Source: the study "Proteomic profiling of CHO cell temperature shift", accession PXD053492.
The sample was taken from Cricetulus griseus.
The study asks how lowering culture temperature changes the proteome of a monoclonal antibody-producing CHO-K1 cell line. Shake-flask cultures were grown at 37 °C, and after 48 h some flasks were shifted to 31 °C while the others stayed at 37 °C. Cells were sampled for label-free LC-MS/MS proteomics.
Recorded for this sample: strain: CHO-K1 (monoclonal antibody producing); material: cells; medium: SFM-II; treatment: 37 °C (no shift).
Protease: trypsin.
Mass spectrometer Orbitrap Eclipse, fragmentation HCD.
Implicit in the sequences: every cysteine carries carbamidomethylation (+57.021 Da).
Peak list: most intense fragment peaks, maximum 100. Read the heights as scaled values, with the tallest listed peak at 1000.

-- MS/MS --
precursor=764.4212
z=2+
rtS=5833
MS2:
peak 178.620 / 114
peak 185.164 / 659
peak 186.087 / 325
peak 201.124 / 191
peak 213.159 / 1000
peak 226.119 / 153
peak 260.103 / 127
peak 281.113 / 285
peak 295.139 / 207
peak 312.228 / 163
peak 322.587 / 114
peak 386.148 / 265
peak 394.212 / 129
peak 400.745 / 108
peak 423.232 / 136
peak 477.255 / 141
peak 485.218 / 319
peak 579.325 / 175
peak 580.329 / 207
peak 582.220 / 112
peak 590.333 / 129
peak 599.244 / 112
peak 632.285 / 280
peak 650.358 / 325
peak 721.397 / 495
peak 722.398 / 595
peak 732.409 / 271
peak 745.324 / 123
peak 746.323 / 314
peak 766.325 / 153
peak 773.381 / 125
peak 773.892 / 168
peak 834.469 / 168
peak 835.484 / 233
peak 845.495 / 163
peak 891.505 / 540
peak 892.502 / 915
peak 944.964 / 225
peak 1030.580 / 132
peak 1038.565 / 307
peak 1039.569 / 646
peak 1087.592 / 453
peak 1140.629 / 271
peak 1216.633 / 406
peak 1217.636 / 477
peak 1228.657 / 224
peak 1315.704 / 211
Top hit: VIVEGGGALAALQAMK (fairly high)
PTMs: none
Molecular formula: C67H118N18O20S
Precursor mass error: -13.9 ppm
Matched intensity: 31%
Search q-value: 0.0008
Observed mass: 1526.828 Da
Stretches of unproven order: V1-I2, G6-A8, Q13-K16
What each peak is: 477.26 y(4); 590.33 y(5); 732.41 y(7); 845.50 y(8); 1030.58 y(11); 1087.59 y(12); 1216.63 y(13); 1315.70 y(14); 213.16 b(2); 312.23 b(3); 185.16 a(2); 1217.64 y(13) 13C
Probably co-isolated: ANDSTFGLAAGVFTR/2 at m/z 763.88, with 186.09 b(2); 423.23 y(3); 579.33 y(5); 650.36 y(6); 721.40 y(7); 891.51 y(9)